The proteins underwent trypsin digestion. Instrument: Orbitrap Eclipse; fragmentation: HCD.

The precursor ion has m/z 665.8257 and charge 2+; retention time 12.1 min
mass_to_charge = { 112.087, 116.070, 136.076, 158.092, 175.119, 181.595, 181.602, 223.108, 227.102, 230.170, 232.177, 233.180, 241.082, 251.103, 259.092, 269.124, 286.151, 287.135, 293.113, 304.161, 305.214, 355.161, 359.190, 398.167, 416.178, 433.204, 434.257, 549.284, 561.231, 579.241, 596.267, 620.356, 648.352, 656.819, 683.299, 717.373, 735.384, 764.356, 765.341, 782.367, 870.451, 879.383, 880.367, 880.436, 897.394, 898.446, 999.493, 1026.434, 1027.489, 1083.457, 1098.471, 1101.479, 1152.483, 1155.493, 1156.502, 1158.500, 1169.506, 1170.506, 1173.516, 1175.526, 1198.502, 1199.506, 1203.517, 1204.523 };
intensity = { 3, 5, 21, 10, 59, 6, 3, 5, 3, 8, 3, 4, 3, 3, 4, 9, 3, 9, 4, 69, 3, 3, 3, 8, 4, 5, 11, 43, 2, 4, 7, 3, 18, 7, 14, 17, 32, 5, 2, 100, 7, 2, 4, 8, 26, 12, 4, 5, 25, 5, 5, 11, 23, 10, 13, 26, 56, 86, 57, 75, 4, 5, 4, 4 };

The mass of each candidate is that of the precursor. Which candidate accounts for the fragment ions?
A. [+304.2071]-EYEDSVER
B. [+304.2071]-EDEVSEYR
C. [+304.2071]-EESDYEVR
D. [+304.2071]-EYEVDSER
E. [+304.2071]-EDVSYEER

The answer is E.

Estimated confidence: 0.99
Peaks accounted for: 175.119 y1, 304.161 y2, 433.204 y3, 596.267 y4, 683.299 y5, 782.367 y6, 897.394 y7, 434.257 b1, 549.284 b2, 648.352 b3, 735.384 b4, 898.446 b5, 1027.489 b6, 158.092 y1-NH3, 286.151 y2-H2O, 287.135 y2-NH3, 416.178 y3-NH3, 579.241 y4-NH3, 764.356 y6-H2O, 765.341 y6-NH3, 879.383 y7-H2O, 880.367 y7-NH3, 717.373 b4-H2O, 880.436 b5-H2O, 620.356 a3, 870.451 a5, 999.493 a6, 656.819 p-H2O(2+), 223.108 internal-SY-CO, 241.082 internal-EE-H2O, 251.103 internal-SY, 259.092 internal-EE, 293.113 internal-YE, 112.087 imm R-NH3, 136.076 imm Y, 305.214 whole tag